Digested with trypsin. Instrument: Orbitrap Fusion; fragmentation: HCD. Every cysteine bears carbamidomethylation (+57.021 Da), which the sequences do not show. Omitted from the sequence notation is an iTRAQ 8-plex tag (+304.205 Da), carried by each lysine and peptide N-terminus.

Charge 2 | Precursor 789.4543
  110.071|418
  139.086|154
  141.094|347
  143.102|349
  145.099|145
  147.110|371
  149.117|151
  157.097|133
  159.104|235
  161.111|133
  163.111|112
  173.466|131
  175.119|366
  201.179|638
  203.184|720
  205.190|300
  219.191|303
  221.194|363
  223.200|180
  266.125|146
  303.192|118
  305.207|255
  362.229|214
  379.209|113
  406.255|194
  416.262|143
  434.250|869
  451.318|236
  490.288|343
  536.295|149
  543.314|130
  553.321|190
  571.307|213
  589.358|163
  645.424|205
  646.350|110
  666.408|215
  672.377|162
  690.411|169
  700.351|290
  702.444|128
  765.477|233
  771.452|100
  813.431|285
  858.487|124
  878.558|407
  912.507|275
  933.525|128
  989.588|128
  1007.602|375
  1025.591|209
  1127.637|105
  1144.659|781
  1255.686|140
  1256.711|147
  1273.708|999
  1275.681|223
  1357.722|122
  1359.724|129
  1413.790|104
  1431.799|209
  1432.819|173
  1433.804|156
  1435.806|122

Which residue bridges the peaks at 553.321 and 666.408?
Spacing 113.087 -> leucine or isoleucine (L/I), residue mass 113.084.

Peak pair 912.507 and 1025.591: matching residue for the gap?
The separation is 113.084, consistent with leucine or isoleucine (L/I) at residue mass 113.084.

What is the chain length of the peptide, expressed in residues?
Its length is 10 residues.

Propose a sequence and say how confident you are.
EHELVLHQLR (99%)

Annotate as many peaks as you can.
- immonium H, 110.071
- y1, 175.119
- internal HQ, 266.125
- internal LHQ, 379.209
- a1, 406.255
- y3, 416.262
- b1, 434.250
- y4-17, 536.295
- a2, 543.314
- y4, 553.321
- b2, 571.307
- y5, 666.408
- b3, 700.351
- y6, 765.477
- b4, 813.431
- y7, 878.558
- b5, 912.507
- y8-18, 989.588
- y8, 1007.602
- b6, 1025.591
- y9-17, 1127.637
- y9, 1144.659
- b8-17, 1273.708

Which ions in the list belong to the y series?
y1, y3, y4, y5, y6, y7, y8 and y9.

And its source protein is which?
Myosin-2 (MYH2, Q9TV63), residues 689 to 698; the same sequence is also encoded elsewhere (other genes: 5).

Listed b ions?
b1, b2, b3, b4, b5 and b6.

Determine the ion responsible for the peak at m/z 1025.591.
The annotation at m/z 1025.591 is b6, which stands for the first 6 residues (EHELVL), charge 1+.